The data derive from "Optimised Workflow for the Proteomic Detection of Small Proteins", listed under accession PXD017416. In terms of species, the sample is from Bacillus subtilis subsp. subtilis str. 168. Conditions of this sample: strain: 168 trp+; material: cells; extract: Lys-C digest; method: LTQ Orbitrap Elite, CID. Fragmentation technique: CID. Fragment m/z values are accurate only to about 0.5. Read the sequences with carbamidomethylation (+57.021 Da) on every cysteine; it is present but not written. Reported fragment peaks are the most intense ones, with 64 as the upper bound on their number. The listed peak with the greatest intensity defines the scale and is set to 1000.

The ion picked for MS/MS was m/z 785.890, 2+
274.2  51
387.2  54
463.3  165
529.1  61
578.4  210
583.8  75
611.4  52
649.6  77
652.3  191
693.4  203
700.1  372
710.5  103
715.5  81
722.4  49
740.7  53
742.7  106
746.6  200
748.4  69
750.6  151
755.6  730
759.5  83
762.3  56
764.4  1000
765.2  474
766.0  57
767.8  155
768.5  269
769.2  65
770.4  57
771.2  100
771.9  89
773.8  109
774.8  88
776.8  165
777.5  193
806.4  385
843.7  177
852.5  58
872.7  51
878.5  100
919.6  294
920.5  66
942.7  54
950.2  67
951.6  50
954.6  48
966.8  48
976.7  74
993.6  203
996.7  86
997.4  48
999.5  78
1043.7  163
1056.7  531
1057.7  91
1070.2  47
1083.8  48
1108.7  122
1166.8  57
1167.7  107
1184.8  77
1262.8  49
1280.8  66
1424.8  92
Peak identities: 387.2 is b3 | 463.3 is y5 | 529.1 is y10^2 | 578.4 is y6 | 649.6 is y12^2 | 652.3 is b5 | 693.4 is y7 | 700.1 is y13^2 | 748.4 is b6-17 | 776.8 is prec-18^2 | 806.4 is y8 | 878.5 is b7 | 919.6 is y9 | 920.5 is y9 iso1 | 993.6 is b8 | 1056.7 is y10 | 1057.7 is y10 iso1 | 1108.7 is b9 | 1184.8 is y11 | 1262.8 is b11-18 | 1424.8 is b13
Plausible peptides: {"[+43.0058]-ETLQHLLDDTASGK": "strong"}
Chemical formula: C65H107N19O26
Share of listed intensity explained: 38%
Cleavages seen: 10 of 13
Protein: Methionine import ATP-binding protein MetN (metN, O32169)
Taxon: Bacillus subtilis
Measured neutral mass: 1569.765 Da
Residues whose order the peaks leave open: T10-G13